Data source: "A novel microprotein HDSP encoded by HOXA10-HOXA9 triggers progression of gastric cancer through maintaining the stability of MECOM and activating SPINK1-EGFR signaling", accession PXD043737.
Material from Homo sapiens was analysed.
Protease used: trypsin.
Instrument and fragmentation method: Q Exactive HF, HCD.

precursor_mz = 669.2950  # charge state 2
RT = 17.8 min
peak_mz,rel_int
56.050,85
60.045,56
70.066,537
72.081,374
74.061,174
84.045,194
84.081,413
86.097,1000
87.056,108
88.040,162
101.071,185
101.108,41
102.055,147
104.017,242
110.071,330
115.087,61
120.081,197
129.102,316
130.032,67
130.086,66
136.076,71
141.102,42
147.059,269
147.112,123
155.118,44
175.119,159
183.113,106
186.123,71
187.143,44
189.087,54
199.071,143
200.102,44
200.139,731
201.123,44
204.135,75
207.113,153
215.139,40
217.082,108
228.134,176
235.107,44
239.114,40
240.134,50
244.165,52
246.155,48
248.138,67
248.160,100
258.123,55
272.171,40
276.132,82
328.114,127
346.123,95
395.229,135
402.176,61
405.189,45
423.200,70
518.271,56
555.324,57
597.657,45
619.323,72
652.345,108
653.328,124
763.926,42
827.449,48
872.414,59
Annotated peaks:
60.045  immonium S
70.066  immonium P
72.081  immonium V
74.061  immonium T
86.097  immonium L/I
87.056  a(1)
88.040  immonium D
175.119  y(1)
200.139  a(2)
228.134  b(2)
402.176  b(3)
518.271  y(4)
555.324  y(5)-CH4SO
619.323  y(5)
872.414  y(8)-CH4SO
ID: NLC[Propionamide]SDDTPM[Oxidation]VR
Confidence in the match: very strong
Could also be: -
Precursor error: +0.2 ppm | Matched intensity: 42% | Protein: Serine/threonine-protein phosphatase 2A 65 kDa regulatory subunit A alpha isoform (PPP2R1A, P30153) | Neutral mass: 1336.575 Da | Stretches of unproven order: N1-L2, S4-D6, P8-V10